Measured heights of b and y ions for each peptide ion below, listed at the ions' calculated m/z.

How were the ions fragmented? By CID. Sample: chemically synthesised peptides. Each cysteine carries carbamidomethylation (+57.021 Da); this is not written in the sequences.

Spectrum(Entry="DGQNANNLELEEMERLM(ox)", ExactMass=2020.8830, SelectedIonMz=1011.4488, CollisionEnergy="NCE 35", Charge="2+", peak_list=[(415.157, 30, "b4"), (435.238, 170, "y3"), (486.194, 70, "b5"), (564.281, 150, "y4"), (600.237, 30, "b6"), (695.321, 360, "y5"), (714.280, 40, "b7"), (804.374, 10, "y13²⁺"), (824.364, 570, "y6"), (827.364, 160, "b8"), (861.395, 110, "y14²⁺"), (872.384, 150, "b15²⁺"), (925.425, 60, "y15²⁺"), (928.926, 360, "b16²⁺"), (953.407, 1000, "y7"), (956.407, 140, "b9"), (1066.491, 590, "y8"), (1069.491, 130, "b10"), (1195.533, 560, "y9"), (1198.533, 150, "b11"), (1308.617, 210, "y10"), (1327.576, 140, "b12"), (1422.660, 160, "y11"), (1458.617, 70, "b13"), (1536.703, 230, "y12"), (1587.659, 80, "b14"), (1607.740, 80, "y13"), (1721.783, 40, "y14"), (1743.760, 100, "b15"), (1856.844, 10, "b16")])

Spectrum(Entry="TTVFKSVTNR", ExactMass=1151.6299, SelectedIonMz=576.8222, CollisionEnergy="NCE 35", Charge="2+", peak_list=[(175.119, 123, "y1"), (203.103, 68, "b2"), (288.659, 55, "y5²⁺"), (289.162, 55, "y2"), (302.171, 164, "b3"), (332.687, 41, "b6²⁺"), (352.706, 137, "y6²⁺"), (390.210, 192, "y3"), (426.240, 343, "y7²⁺"), (449.239, 123, "b4"), (475.775, 835, "y8²⁺"), (489.278, 384, "y4"), (526.298, 205, "y9²⁺"), (664.366, 110, "b6"), (704.405, 973, "y6"), (763.435, 55, "b7"), (851.473, 1000, "y7"), (864.483, 411, "b8"), (950.542, 219, "y8"), (978.525, 68, "b9")])

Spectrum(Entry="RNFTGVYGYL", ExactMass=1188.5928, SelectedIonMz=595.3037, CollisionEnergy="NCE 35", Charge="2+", peak_list=[(295.165, 60, "y2"), (352.187, 60, "y3"), (418.220, 30, "b3"), (419.714, 10, "b7²⁺"), (448.225, 100, "b8²⁺"), (515.250, 550, "y4"), (519.267, 30, "b4"), (529.756, 1000, "b9²⁺"), (576.289, 40, "b5"), (671.340, 20, "y6"), (675.357, 360, "b6"), (772.388, 20, "y7"), (838.421, 230, "b7"), (895.442, 310, "b8"), (1058.505, 100, "b9")])

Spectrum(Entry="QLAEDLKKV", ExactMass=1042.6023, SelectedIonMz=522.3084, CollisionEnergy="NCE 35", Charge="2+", peak_list=[(246.181, 667, "y2"), (463.769, 1000, "b8²⁺"), (487.360, 667, "y4"), (802.467, 667, "y7")])

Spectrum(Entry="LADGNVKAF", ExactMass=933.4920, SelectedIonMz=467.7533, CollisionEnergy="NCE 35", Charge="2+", peak_list=[(166.086, 170, "y1"), (185.128, 310, "b2"), (237.123, 130, "y2"), (300.155, 110, "b3"), (349.695, 10, "b7²⁺"), (357.177, 30, "b4"), (365.218, 180, "y3"), (375.693, 40, "y7²⁺"), (385.214, 70, "b8²⁺"), (411.211, 20, "y8²⁺"), (570.288, 100, "b6"), (578.330, 60, "y5"), (635.351, 200, "y6"), (698.383, 120, "b7"), (750.378, 1000, "y7"), (769.420, 250, "b8"), (821.415, 150, "y8")])

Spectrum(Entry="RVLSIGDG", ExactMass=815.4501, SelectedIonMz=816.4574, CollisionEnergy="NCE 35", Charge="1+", peak_list=[(369.261, 10, "b3"), (456.293, 10, "b4"), (569.377, 10, "b5"), (626.398, 20, "b6"), (741.425, 1000, "b7")])

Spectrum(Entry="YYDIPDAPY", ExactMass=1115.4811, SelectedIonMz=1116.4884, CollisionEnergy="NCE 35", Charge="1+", peak_list=[(350.171, 40, "y3"), (442.161, 70, "b3"), (555.245, 50, "b4"), (562.251, 1000, "y5"), (652.298, 10, "b5"), (675.335, 90, "y6"), (767.325, 30, "b6"), (790.362, 10, "y7"), (838.362, 780, "b7"), (935.415, 30, "b8")])

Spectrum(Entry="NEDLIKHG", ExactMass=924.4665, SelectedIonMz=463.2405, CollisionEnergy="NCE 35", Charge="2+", peak_list=[(213.098, 418, "y2"), (244.093, 491, "b2"), (284.184, 18, "y5²⁺"), (341.193, 382, "y3"), (359.120, 382, "b3"), (406.219, 273, "y7²⁺"), (425.725, 200, "b7²⁺"), (454.277, 327, "y4"), (472.204, 182, "b4"), (567.361, 364, "y5"), (585.288, 164, "b5"), (682.388, 1000, "y6"), (811.431, 36, "y7")])

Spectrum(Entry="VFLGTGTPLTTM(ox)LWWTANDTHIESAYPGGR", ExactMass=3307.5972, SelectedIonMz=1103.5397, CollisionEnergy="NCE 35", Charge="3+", peak_list=[(386.215, 30, "y4"), (518.297, 10, "b5"), (549.278, 20, "y5"), (676.366, 20, "b7"), (707.347, 10, "y7"), (794.871, 10, "y15²⁺"), (836.390, 20, "y8"), (887.911, 20, "y16²⁺"), (980.950, 30, "y17²⁺"), (1086.533, 90, "y10"), (1088.599, 20, "b11"), (1161.534, 50, "y20²⁺"), (1187.580, 20, "y11"), (1212.058, 60, "y21²⁺"), (1268.600, 20, "y22²⁺"), (1317.126, 1000, "y23²⁺"), (1367.650, 140, "y24²⁺"), (1396.161, 240, "y25²⁺"), (1446.685, 80, "y26²⁺"), (1475.195, 170, "y27²⁺"), (1531.737, 50, "y28²⁺"), (1534.797, 10, "b14")])

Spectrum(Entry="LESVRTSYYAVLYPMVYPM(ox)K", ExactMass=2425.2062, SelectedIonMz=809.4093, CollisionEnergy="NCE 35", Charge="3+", peak_list=[(243.134, 20, "b2"), (277.636, 10, "y4²⁺"), (294.148, 10, "y2"), (327.170, 30, "y5²⁺"), (387.211, 30, "b7²⁺"), (391.201, 120, "y3"), (429.234, 20, "b4"), (441.217, 130, "y7²⁺"), (522.748, 70, "y8²⁺"), (550.275, 30, "b9²⁺"), (554.264, 350, "y4"), (579.290, 40, "y9²⁺"), (585.336, 130, "b5"), (628.825, 40, "y10²⁺"), (635.327, 300, "b11²⁺"), (653.333, 40, "y5"), (664.343, 30, "y11²⁺"), (686.383, 60, "b6"), (691.869, 400, "b12²⁺"), (745.875, 140, "y12²⁺"), (773.415, 610, "b7"), (784.373, 80, "y6"), (870.922, 50, "y14²⁺"), (881.426, 1000, "y7"), (887.448, 140, "b15²⁺"), (936.479, 20, "b8"), (936.982, 520, "b16²⁺"), (999.497, 50, "y16²⁺"), (1018.514, 350, "b17²⁺"), (1044.489, 460, "y8"), (1067.040, 10, "b18²⁺"), (1092.547, 40, "y18²⁺"), (1099.542, 40, "b9"), (1140.558, 110, "b19²⁺"), (1157.068, 10, "y19²⁺"), (1157.573, 140, "y9"), (1170.579, 60, "b10"), (1256.642, 20, "y10"), (1269.647, 90, "b11"), (1327.679, 40, "y11"), (1382.731, 60, "b12"), (1545.795, 80, "b13")])

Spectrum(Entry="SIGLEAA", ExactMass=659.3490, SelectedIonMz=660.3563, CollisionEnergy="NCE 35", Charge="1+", peak_list=[(201.123, 34, "b2"), (258.145, 80, "b3"), (290.135, 92, "y3"), (371.229, 356, "b4"), (403.219, 46, "y4"), (460.240, 218, "y5"), (500.271, 896, "b5"), (571.309, 1000, "b6"), (573.324, 23, "y6")])

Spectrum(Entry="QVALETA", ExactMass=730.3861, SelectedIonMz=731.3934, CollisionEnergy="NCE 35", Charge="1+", peak_list=[(228.134, 50, "b2"), (299.171, 160, "b3"), (320.145, 60, "y3"), (412.255, 290, "b4"), (433.229, 100, "y4"), (504.266, 230, "y5"), (541.298, 1000, "b5"), (603.335, 10, "y6"), (642.346, 840, "b6")])

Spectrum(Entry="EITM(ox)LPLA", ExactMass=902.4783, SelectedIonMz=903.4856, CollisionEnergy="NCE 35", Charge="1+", peak_list=[(300.192, 60, "y3"), (344.182, 20, "b3"), (413.276, 60, "y4"), (491.217, 170, "b4"), (560.311, 60, "y5"), (604.301, 1000, "b5"), (661.359, 110, "y6"), (701.354, 50, "b6"), (814.438, 260, "b7")])

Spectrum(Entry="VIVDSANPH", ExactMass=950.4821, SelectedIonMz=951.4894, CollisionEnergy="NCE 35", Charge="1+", peak_list=[(312.228, 10, "b3"), (367.172, 190, "y3"), (427.255, 240, "b4"), (438.210, 70, "y4"), (514.287, 120, "b5"), (525.242, 910, "y5"), (585.324, 380, "b6"), (640.269, 350, "y6"), (699.367, 1000, "b7"), (739.337, 490, "y7"), (796.420, 400, "b8"), (852.421, 60, "y8")])